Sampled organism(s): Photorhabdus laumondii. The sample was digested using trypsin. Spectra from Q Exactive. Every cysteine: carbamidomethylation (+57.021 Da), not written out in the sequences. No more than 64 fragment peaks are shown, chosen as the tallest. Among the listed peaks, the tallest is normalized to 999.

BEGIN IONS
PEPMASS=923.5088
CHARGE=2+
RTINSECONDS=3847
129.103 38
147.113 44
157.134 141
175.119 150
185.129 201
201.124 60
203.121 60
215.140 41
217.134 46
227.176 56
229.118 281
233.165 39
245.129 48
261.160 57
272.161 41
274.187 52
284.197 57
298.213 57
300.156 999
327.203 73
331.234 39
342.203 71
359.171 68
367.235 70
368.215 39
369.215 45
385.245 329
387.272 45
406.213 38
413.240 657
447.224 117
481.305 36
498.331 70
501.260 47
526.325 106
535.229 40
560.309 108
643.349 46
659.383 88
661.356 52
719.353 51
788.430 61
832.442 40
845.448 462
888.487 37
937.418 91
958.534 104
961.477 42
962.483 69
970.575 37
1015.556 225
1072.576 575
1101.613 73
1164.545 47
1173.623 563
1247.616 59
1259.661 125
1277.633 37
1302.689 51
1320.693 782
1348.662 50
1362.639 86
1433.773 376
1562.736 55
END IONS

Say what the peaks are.
157.134	internal AI-CO
175.119	y1
185.129	internal AI
201.124	a2
227.176	internal II
229.118	b2
233.165	internal IF-CO
261.160	internal IF
272.161	a3
274.187	y2
284.197	internal ALV
298.213	internal AII
300.156	b3
385.245	a4
387.272	y3
413.240	b4
498.331	a5
526.325	b5
659.383	y6
788.430	y7
845.448	y8
888.487	b9
958.534	y9
1015.556	y10
1072.576	y11
1173.623	y12
1302.689	y13-H2O
1320.693	y13
1433.773	y14

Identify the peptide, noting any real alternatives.
LDAIIFTGGIGENSALVR
ID confidence: firm, 99%
Competing matches: n/a

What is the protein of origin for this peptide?
Acetate kinase (ackA, Q7N2I1), residues 325 to 342.

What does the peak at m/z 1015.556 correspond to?
You are looking at y10 at m/z 1015.556, which corresponds to the last 10 residues (GIGENSALVR), charge 1+.

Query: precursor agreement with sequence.
The computed m/z is 923.5071; the error is therefore +1.9 ppm.